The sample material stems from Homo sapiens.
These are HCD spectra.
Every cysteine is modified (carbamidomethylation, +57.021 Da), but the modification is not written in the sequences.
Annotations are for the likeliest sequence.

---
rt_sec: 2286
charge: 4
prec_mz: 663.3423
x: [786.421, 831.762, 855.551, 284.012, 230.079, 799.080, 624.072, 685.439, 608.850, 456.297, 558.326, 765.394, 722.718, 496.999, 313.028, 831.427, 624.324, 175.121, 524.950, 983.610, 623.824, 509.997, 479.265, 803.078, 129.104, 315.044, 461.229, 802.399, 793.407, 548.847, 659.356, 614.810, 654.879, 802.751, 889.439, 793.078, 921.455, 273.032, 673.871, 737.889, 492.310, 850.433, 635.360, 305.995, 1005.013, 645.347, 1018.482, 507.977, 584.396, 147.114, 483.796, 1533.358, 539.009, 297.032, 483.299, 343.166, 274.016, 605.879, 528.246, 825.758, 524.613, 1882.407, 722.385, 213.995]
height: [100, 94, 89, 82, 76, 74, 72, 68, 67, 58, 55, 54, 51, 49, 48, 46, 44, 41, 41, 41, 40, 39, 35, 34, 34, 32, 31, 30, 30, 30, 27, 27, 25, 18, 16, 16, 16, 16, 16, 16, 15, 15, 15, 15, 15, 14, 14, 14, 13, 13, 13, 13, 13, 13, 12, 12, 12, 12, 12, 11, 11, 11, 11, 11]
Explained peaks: 175.121 is y1; 635.360 is y5; 558.326 is y9²⁺; 608.850 is y10²⁺; 737.889 is y12²⁺; 786.421 is y13²⁺; 524.613 is y13³⁺; 1005.013 is y17²⁺; 722.385 is y18³⁺; 765.394 is y19³⁺; 799.080 is y20³⁺; 831.427 is y21³⁺; 623.824 is y21⁴⁺; 850.433 is y22³⁺; 624.324 is b6-H2O; 921.455 is b17-H2O²⁺; 624.072 is y21⁴⁺+i; 831.762 is y21³⁺+i
Candidate sequences:
#1 TGPTERPPNEPEETPVQRPSLYR (confidence 99%)
Mods: none
Elemental formula: C114H180N34O39
Mass error: +9.6 ppm
Intensity explained: 38%
Backbone bonds with an ion: 12 of 22
Observed mass: 2649.340 Da